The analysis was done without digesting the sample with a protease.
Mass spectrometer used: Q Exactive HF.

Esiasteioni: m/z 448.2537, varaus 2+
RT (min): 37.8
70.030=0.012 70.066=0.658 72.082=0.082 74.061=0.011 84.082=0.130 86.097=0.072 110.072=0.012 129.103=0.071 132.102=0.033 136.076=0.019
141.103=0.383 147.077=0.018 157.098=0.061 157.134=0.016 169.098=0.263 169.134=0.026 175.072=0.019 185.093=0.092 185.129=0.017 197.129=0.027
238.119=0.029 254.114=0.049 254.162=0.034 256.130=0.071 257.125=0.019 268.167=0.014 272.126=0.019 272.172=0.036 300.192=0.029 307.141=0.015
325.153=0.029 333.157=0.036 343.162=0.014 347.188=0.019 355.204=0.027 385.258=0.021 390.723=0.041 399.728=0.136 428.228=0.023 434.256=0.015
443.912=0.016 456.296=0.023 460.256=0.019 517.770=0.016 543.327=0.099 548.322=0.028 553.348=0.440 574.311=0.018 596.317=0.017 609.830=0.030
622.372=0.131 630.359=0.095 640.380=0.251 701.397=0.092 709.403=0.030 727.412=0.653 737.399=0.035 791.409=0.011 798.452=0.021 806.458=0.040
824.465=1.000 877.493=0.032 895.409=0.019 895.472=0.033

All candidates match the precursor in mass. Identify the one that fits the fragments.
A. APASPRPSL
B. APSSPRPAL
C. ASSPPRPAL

The answer is B. Matched b and y ions stand at 4 for A, 12 for B and 8 for C.

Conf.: secure
Labelled peaks: 70.07 -> imm. P | 86.10 -> imm. L/I | 132.10 -> y1 | 141.10 -> a2 | 147.08 -> int(SS-CO) | 157.10 -> int(PS-CO) | 169.10 -> b2 | 175.07 -> int(SS) | 185.09 -> int(PS) | 185.13 -> y2-H2O | 238.12 -> b3-H2O | 254.11 -> int(PSS-H2O) | 254.16 -> int(PR) | 256.13 -> b3 | 272.13 -> int(PSS) | 300.19 -> y3 | 325.15 -> b4-H2O | 343.16 -> b4 | 347.19 -> b7++ | 355.20 -> y7-H2O++ | 428.23 -> int(SSPR) | 456.30 -> y4 | 553.35 -> y5 | 596.32 -> b6 | 622.37 -> y6-H2O | 640.38 -> y6 | 709.40 -> y7-H2O | 727.41 -> y7 | 806.46 -> y8-H2O | 824.47 -> y8